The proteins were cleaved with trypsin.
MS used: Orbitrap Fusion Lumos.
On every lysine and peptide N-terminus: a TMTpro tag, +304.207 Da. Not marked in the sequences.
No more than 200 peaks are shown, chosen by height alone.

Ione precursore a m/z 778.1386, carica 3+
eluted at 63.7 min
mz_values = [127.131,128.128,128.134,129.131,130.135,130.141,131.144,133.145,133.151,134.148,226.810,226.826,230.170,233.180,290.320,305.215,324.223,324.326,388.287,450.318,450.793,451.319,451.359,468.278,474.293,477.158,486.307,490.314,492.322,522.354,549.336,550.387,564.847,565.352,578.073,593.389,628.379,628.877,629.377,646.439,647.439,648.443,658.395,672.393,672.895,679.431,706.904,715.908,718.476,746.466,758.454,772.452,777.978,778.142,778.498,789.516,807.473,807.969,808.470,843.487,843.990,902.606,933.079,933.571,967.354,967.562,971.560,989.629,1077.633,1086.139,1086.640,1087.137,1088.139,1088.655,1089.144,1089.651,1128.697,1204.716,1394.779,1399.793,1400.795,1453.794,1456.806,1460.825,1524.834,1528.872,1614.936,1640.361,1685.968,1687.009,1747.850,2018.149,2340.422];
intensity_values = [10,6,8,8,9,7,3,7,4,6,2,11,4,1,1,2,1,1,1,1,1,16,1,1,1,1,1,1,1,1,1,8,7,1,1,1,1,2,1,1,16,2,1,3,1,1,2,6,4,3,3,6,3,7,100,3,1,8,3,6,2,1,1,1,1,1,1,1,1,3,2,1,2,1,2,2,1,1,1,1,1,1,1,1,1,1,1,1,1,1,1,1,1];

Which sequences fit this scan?
1. YKLDQSSLAAPVK, very strong, 99%

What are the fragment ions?
- reporter, 127.131
- reporter, 128.128
- reporter, 128.134
- reporter, 129.131
- reporter, 130.135
- reporter, 130.141
- reporter, 131.144
- reporter, 133.145
- reporter, 133.151
- reporter, 134.148
- tag ion, 305.215
- y3++, 324.223
- b2++, 450.793
- y1, 451.319
- b1, 468.278
- y2, 550.387
- b4++, 564.847
- b4++ isotope, 565.352
- b5++, 628.877
- b5++ isotope, 629.377
- y3, 647.439
- y3 isotope, 648.443
- b6++, 672.393
- b6++ isotope, 672.895
- b7-H2O++, 706.904
- b7++, 715.908
- y4, 718.476
- b8++, 772.452
- p+++, 778.142
- y5, 789.516
- b9++, 807.969
- b9++ isotope, 808.470
- b10++, 843.487
- b10++ isotope, 843.990
- y6, 902.606
- y7, 989.629
- b4, 1128.697
- y9, 1204.716
- b9, 1614.936
- b10, 1685.968